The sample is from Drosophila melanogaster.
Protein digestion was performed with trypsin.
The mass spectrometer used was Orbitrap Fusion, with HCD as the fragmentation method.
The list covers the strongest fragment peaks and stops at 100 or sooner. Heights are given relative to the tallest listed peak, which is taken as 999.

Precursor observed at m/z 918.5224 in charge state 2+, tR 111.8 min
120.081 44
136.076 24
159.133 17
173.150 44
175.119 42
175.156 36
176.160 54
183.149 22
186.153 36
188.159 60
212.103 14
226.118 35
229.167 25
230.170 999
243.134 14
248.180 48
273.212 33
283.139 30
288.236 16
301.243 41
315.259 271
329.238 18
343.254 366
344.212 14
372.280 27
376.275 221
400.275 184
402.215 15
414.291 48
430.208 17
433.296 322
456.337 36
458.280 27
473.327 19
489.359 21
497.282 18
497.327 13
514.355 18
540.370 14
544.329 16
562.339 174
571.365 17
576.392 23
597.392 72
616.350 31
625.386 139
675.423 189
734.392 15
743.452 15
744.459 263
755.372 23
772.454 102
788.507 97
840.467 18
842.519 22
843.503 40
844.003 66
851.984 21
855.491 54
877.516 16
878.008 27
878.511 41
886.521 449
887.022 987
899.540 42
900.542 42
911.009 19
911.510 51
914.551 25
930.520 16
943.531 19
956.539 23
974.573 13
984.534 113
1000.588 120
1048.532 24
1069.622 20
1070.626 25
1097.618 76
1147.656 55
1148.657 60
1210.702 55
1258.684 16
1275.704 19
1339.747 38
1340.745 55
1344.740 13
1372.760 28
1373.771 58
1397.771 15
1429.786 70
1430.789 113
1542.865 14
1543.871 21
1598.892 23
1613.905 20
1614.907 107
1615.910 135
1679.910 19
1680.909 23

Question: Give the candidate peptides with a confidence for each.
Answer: [TMT6plex]-LGPQFM[Oxidation]EILEGK[TMT6plex] (99%)

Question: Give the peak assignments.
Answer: y1 at 376.275; y2 at 433.296; y3 at 562.339; y4 at 675.423; y5 at 788.507; b1 at 343.254; b2 at 400.275; b3 at 497.327; b4 at 625.386; b5 at 772.454; b7 at 1048.532; y3-H2O at 544.329; y6-H2O at 899.540; y7-CH4SO at 1000.588; y8-CH4SO at 1147.656; y9-CH4SO at 1275.704; y10-CH4SO at 1372.760; y11-CH4SO at 1429.786; b6-CH4SO at 855.491; b7-CH4SO at 984.534; b8-CH4SO at 1097.618; b9-CH4SO at 1210.702; b10-CH4SO at 1339.747; a1 at 315.259; a2 at 372.280; a4 at 597.392; a5 at 744.459; precursor-CH4SO^2 at 886.521; int. GPQ at 283.139; int. GPQF at 430.208; imm F at 120.081; intact tag at 230.170; y6-H2O isotope at 900.542; y8-CH4SO isotope at 1148.657; b10-CH4SO isotope at 1340.745; y11-CH4SO isotope at 1430.789

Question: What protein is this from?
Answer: LD13611p (anon-EST:Posey113, Q9W4R9), residues 376 to 387.

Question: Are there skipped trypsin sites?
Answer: No site was missed.

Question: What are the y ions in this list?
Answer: y1, y2, y3, y4 and y5.

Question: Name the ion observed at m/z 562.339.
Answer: Assignment for m/z 562.339: y3, i.e. the last 3 residues (EGK), charge 1+.